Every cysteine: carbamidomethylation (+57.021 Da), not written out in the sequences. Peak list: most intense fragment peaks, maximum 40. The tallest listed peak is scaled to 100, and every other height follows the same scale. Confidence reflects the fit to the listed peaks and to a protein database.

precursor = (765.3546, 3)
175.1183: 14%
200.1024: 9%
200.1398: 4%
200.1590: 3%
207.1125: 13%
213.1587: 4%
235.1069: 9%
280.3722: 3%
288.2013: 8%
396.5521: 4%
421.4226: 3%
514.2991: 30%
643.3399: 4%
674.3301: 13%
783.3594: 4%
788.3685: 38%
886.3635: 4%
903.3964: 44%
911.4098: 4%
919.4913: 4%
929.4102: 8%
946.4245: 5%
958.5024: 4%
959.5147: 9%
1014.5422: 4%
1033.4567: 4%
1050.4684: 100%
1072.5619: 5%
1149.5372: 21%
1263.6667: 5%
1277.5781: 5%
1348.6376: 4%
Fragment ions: 175.1183 -> y1 | 200.1024 -> internal-AQ | 207.1125 -> a2 | 235.1069 -> b2 | 288.2013 -> y2 | 514.2991 -> y4 | 674.3301 -> y5 | 783.3594 -> b7 | 788.3685 -> y6 | 886.3635 -> y7-NH3 | 903.3964 -> y7 | 929.4102 -> b8-NH3 | 946.4245 -> b8 | 1033.4567 -> y8-NH3 | 1050.4684 -> y8 | 1149.5372 -> y9 | 1277.5781 -> y10 | 1348.6376 -> y11
Match: YAASNYLYAQVFDNCPELR
How sure: 99%
Chemical formula: C103H148N26O32S | Calculated monoisotopic mass: 2293.0474 Da | Cleavages seen: 12 of 18 | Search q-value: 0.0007 | Protein: Tetratricopeptide repeat protein (SAMN05444388_109159, A0A1M5S7X6) | Location: 261-279 | Organism: Flavobacterium johnsoniae | Neutral mass: 2293.042 Da | Residues whose order the peaks leave open: Y1-A2, A3-L7, P16-E17

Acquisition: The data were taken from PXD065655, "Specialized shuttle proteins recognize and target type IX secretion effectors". Sample origin: Flavobacterium johnsoniae. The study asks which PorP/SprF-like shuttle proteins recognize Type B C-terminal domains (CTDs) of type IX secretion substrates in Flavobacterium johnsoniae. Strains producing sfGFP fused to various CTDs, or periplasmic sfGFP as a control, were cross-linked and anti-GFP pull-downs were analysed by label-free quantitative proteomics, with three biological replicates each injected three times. Conditions of this sample: strain: CJ1827 (streptomycin-resistant derivative of ATCC 17061); material: cell lysate; medium: Casitone Yeast Extract (CYE); extract: anti-GFP co-immunoprecipitation after DSSO cross-linking. The protease here was trypsin. MS/MS acquired on Q Exactive Plus. Processing: isotope clusters collapsed and converted to charge 1; other peaks left as measured.